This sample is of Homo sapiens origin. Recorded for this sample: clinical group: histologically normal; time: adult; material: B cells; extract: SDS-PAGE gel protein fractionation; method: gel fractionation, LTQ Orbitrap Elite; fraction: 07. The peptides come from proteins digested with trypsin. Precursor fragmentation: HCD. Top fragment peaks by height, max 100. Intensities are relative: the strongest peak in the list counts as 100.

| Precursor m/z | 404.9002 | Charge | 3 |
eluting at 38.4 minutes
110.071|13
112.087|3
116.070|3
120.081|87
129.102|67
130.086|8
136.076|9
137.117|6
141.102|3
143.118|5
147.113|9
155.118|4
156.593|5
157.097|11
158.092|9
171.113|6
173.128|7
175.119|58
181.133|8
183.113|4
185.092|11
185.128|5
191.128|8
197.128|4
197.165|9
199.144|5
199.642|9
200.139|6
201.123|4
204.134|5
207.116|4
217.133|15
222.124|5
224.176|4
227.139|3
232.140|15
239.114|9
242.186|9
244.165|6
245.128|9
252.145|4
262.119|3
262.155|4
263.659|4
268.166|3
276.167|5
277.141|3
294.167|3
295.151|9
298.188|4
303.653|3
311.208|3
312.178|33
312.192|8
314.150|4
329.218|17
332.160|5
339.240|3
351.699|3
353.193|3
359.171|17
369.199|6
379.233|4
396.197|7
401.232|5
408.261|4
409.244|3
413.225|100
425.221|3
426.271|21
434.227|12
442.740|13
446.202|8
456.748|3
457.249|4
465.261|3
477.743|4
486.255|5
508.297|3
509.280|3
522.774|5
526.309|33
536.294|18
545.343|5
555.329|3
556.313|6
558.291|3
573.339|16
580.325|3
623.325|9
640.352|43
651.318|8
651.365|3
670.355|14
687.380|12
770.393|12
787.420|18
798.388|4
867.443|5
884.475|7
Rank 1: KLSPFNITHR
Confidence: 99%
Mods: none
Molecular formula: C55H89N17O14
Precursor mass error: +1.1 ppm
Matched intensity: 70%
From protein: Phosphatidylinositol 3,4,5-trisphosphate 5-phosphatase 1 (INPP5D, Q92835)
Taxon: Homo sapiens
Neutral mass: 1211.679 Da
Explained peaks: 175.119: y1; 312.178: y2; 156.593: y2++; 413.225: y3; 207.116: y3++; 526.309: y4; 263.659: y4++; 640.352: y5; 787.420: y6; 884.475: y7; 442.740: y7++; 486.255: y8++; 242.186: b2; 329.218: b3; 426.271: b4; 573.339: b5; 687.380: b6; 158.092: y1-NH3; 294.167: y2-H2O; 295.151: y2-NH3; 396.197: y3-NH3; 508.297: y4-H2O; 509.280: y4-NH3; 623.325: y5-NH3; 770.393: y6-NH3; 867.443: y7-NH3; 434.227: y7-NH3++; 477.743: y8-NH3++; 224.176: b2-H2O; 311.208: b3-H2O; 312.192: b3-NH3; 408.261: b4-H2O; 409.244: b4-NH3; 555.329: b5-H2O; 556.313: b5-NH3; 670.355: b6-NH3; 545.343: a5; 157.097: SP-CO internal; 173.128: LS-CO internal; 183.113: LS-H2O internal; 185.092: SP internal; 201.123: LS internal; 217.133: PF-CO internal; 239.114: TH internal; 245.128: PF internal; 262.119: FN internal; 314.150: SPF-H2O internal; 332.160: SPF internal; 359.171: PFN internal; 446.202: SPFN internal; 110.071: immonium H; 112.087: immonium R-NH3; 120.081: immonium F